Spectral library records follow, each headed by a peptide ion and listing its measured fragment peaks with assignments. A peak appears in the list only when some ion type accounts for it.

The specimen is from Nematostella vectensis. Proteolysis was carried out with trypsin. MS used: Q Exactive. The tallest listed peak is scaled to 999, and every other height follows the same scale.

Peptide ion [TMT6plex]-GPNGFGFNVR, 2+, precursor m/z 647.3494
<peaks>
112.087[106] immonium R-NH3;
120.081[503] immonium F;
158.092[124] y1-NH3;
175.118[711] y1;
230.169[999] whole tag;
257.160[54] y2-NH3;
259.196[105] a1;
287.191[205] b1;
371.201[76] y3-NH3;
498.285[94] b3;
555.307[150] b4;
592.319[69] y5;
638.337[55] p-H2O^2;
638.832[113] p-NH3^2;
674.379[123] a5;
702.374[148] b5;
759.396[335] b6;
796.407[98] y7;
878.468[99] a7;
906.463[144] b7;
910.448[55] y8;
1007.502[210] y9;
1020.507[267] b8
</peaks>
Estimated confidence: 99%

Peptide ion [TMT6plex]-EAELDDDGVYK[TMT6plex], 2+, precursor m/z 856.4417
<peaks>
230.169[999] whole tag;
331.216[190] a1;
359.212[450] b1;
376.274[487] y1;
402.254[79] a2;
430.249[246] b2;
531.297[109] a3;
539.337[475] y2;
559.290[435] b3;
672.374[146] b4;
695.427[752] y4;
787.401[364] b5;
810.453[260] y5;
847.433[222] p-H2O^2;
902.427[312] b6;
925.479[287] y6;
1017.454[548] b7;
1040.506[148] y7;
1074.475[236] b8;
1145.552[101] a9;
1153.591[140] y8;
1173.542[245] b9;
1282.632[69] y9;
1336.607[106] b10;
1353.668[157] y10
</peaks>
Estimated confidence: 99%

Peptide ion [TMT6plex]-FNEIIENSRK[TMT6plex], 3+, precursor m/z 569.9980
<peaks>
102.055[126] immonium E;
120.080[97] immonium F;
230.169[999] whole tag;
349.242[58] a1;
376.274[321] y1;
377.237[93] b1;
491.279[116] b2;
515.348[48] y2-NH3;
592.326[72] a3;
602.379[74] y3-NH3;
619.406[57] y3;
620.321[512] b3;
716.423[112] y4-NH3;
733.403[289] b4;
733.448[254] y4;
845.463[113] y5-NH3;
862.490[49] y5;
958.547[55] y6-NH3;
1088.659[132] y7;
1331.741[147] y9
</peaks>
Estimated confidence: 99%